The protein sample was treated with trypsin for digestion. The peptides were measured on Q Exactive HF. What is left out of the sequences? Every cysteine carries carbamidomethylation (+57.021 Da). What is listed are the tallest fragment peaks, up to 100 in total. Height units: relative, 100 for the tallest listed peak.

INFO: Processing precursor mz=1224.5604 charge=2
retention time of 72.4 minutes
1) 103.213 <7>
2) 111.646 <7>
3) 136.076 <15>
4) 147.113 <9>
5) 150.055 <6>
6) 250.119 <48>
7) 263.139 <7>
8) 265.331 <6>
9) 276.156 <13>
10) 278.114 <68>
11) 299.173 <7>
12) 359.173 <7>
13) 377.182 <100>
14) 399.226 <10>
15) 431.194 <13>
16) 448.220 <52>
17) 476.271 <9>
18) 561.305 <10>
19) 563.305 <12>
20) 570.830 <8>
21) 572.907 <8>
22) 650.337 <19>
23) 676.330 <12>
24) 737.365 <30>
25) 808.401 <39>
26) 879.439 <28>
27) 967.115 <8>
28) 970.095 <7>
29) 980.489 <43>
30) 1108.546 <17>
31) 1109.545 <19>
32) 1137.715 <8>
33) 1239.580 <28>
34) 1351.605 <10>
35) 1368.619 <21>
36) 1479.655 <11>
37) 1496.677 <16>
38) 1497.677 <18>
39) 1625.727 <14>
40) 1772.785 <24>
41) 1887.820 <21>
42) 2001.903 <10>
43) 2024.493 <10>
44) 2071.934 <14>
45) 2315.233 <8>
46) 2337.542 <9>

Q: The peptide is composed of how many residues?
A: Residue count: 22.

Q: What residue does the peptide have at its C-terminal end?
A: Lysine, i.e. K.

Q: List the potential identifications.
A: NYVALDFEQEMQTAASSSSLEK (secure, 99%)

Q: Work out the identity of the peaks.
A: b3 (377.182), b2 (278.114), b4 (448.220), a2 (250.119), y10 (980.489), y8 (808.401), y7 (737.365), y9 (879.439), y12 (1239.580), y16 (1772.785), y17 (1887.820), y13 (1368.619), y6 (650.337), y11+i (1109.545), y14+i (1497.677), y11 (1108.546), y14 (1496.677), imm. Y (136.076), y19 (2071.934), y15 (1625.727), y2 (276.156), b4-NH3 (431.194), b6 (676.330), y5 (563.305), y14-NH3 (1479.655), b5 (561.305), int. VALD (399.226), y13-NH3 (1351.605), y4 (476.271), y1 (147.113), b3-H2O (359.173), int. YV (263.139)

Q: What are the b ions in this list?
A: b2, b3, b4, b5 and b6.

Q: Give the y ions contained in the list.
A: y1, y2, y4, y5, y6, y7, y8, y9, y10, y11, y12, y13, y14, y15, y16, y17 and y19.

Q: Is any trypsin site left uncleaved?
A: None.